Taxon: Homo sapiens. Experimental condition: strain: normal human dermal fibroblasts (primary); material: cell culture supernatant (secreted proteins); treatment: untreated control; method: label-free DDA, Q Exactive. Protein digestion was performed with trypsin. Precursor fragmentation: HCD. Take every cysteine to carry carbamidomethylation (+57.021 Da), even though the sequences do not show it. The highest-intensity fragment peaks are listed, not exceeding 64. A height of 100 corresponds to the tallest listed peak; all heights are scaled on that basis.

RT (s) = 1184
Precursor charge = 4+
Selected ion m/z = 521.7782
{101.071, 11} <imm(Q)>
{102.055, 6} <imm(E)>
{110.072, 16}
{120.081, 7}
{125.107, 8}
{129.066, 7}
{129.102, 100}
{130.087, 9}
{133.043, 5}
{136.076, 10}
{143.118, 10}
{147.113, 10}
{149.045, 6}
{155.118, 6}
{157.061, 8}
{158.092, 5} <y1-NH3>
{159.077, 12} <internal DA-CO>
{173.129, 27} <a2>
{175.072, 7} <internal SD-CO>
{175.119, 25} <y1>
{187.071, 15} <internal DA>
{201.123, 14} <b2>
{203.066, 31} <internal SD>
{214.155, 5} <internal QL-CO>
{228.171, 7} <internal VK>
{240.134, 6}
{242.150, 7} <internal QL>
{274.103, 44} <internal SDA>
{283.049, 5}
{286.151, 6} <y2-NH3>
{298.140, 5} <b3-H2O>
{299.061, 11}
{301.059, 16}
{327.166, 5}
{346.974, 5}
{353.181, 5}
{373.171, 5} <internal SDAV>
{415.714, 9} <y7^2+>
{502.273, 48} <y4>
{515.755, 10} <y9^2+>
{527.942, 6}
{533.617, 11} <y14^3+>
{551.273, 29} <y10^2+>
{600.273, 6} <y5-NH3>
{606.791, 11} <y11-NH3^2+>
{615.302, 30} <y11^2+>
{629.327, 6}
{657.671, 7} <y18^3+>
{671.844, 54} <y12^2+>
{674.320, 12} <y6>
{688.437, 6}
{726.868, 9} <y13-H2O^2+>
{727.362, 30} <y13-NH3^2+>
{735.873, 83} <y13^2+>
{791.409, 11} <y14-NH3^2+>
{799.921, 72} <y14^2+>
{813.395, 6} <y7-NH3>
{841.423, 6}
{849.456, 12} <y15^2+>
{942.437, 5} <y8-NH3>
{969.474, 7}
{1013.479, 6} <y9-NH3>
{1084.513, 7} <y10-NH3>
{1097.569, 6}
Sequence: LSDAVKQLQAAERGDAQQR (prob. 0.99)
Elemental formula: C85H146N30O31 | Precursor mass error: +3.2 ppm | Explained intensity: 71% | Organism: Homo sapiens | Stretches of unproven order: D3-A4, A11-E12, G14-D15, A16-Q18